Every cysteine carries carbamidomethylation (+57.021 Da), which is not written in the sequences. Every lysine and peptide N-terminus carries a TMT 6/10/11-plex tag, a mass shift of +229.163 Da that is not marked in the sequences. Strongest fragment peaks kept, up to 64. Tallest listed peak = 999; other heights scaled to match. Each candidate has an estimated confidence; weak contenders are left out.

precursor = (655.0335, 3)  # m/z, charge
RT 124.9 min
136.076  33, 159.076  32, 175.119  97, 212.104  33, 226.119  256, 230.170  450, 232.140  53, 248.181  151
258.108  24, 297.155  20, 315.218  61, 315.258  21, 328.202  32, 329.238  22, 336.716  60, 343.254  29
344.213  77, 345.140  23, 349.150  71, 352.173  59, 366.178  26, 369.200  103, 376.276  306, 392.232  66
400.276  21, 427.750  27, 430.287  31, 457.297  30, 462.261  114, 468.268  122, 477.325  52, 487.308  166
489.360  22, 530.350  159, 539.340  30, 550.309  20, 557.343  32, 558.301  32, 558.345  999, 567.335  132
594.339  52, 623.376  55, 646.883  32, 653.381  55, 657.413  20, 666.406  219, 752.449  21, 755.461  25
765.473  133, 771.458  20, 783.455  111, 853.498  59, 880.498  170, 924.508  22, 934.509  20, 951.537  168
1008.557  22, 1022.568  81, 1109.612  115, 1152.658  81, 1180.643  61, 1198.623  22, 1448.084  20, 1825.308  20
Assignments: 175.119 (y1 +R); 232.140 (y2 +G); 369.200 (y3 +H); 468.268 (y4 +V); 567.335 (y5 +V); 666.406 (y6 +V); 765.473 (y7 +V); 880.498 (y8 +D); 951.537 (y9 +A); 1022.568 (y10 +A); 1109.612 (y11 +S); 1180.643 (y12 +A); 343.254 (b1 +L); 430.287 (b2 +S); 487.308 (b3 +G); 558.345 (b4 +A); 783.455 (b6 +PQ); 1198.623 (b11); 352.173 (y3-NH3); 550.309 (y5-NH3); 934.509 (y9-NH3); 315.258 (a1); 530.350 (a4); 755.461 (a6); 159.076 (internal AS); 226.119 (internal PQ); 258.108 (internal AAD); 297.155 (internal APQ); 345.140 (internal SAAD); 230.170 (tag ion)
Peptide: LSGAPQASAADVVVVHGR - confident
Modifications: only the fixed ones; Elemental formula: C82[13C]4H144N25[15N]O26; Calculated mass: 1962.0850 Da; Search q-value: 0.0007; Organism: Homo sapiens

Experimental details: Sample from Homo sapiens. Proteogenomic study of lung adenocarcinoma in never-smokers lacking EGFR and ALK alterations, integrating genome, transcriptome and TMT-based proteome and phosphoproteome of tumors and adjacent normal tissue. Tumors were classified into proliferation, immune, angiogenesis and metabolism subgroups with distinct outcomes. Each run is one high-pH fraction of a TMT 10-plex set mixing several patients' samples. The sample: material: lung tissue; clinical group: never-smoker lung adenocarcinoma without EGFR or ALK alteration; extract: tryptic peptides, high-pH reversed-phase fraction, global proteome; fraction: 17. Digestion was done with trypsin. Precursors were fragmented using HCD; instrument: Q Exactive.